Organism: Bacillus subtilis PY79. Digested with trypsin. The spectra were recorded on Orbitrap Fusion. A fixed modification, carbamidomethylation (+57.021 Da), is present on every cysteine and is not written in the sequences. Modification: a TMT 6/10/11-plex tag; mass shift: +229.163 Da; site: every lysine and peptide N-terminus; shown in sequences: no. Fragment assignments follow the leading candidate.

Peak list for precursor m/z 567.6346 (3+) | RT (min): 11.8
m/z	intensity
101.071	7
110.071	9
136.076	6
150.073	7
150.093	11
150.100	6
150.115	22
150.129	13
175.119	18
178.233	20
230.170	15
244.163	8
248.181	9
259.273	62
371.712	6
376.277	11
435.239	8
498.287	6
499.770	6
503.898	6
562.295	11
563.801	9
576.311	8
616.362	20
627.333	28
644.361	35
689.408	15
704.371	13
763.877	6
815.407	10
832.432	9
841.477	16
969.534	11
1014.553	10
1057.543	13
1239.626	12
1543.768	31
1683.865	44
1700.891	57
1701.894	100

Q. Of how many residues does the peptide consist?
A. Residue count: 12.

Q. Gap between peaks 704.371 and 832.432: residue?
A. Subtraction gives 128.061, which matches the residue mass of glutamine (Q) (128.059).

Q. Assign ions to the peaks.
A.
  175.12 y1 +R
  576.31 y5
  704.37 y6 +Q
  832.43 y7 +Q
  1057.54 y9 +PQ
  644.36 b3 +REE
  435.24 b5 2+ +PQ
  1239.63 b8 +QQN
  815.41 y7-NH3
  498.29 b2-NH3
  627.33 b3-NH3
  616.36 a3
  1700.89 prec
  101.07 Q immonium
  230.17 whole tag
  1701.89 prec isotope

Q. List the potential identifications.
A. REEPQQQNTVSR
How sure: confident, 99%
Alternative assignments: nothing close

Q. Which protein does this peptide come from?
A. Cell division protein FtsZ (ftsZ, P17865), residues 348 to 359.

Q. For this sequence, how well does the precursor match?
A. Using the theoretical m/z of 567.6341, one obtains an error of +0.9 ppm.